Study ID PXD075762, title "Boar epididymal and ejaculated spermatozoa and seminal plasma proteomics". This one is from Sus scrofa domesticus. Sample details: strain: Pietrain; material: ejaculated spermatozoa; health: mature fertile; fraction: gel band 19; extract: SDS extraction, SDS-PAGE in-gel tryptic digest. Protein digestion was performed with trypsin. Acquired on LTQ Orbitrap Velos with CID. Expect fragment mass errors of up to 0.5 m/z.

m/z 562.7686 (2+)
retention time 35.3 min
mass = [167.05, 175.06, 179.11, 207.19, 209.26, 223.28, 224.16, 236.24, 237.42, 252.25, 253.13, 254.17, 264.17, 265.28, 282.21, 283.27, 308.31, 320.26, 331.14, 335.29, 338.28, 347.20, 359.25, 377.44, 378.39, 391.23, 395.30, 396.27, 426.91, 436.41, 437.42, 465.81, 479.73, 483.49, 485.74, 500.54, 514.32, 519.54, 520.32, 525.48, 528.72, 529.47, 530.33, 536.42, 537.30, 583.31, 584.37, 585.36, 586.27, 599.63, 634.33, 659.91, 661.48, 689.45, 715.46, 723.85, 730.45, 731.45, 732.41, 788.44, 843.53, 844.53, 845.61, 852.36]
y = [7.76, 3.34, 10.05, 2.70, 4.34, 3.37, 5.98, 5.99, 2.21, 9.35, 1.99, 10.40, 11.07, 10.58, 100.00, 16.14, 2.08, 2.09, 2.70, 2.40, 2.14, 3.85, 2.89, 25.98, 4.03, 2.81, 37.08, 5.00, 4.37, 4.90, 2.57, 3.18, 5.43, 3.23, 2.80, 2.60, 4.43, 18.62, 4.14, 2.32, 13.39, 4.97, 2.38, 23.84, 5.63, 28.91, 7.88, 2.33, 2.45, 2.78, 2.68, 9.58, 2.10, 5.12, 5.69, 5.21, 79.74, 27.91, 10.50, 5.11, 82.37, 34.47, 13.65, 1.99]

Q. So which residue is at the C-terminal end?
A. Arginine [R].

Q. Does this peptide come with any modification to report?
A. The answer is yes: carbamidomethylation on H2 and carbamidomethylation on C6.

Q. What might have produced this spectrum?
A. SH[Carbamidomethyl]LFFC[Carbamidomethyl]TR
Reliability: fairly confident, 90%

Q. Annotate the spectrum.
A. [(436.41, "y_3"), (583.31, "y_4"), (730.45, "y_5"), (843.53, "y_6"), (519.54, "y_7++"), (282.21, "b_2"), (395.30, "b_3"), (689.45, "b_5"), (264.17, "b_2-H2O"), (254.17, "a_2"), (514.32, "a_4"), (396.27, "b_3 iso1"), (584.37, "y_4 iso1"), (731.45, "y_5 iso1"), (844.53, "y_6 iso1")]

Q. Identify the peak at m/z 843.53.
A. The ion y_6 accounts for m/z 843.53: the last 6 residues (LFFCTR), charge 1+.

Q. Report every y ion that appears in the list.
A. y3, y4, y5, y6 and y7.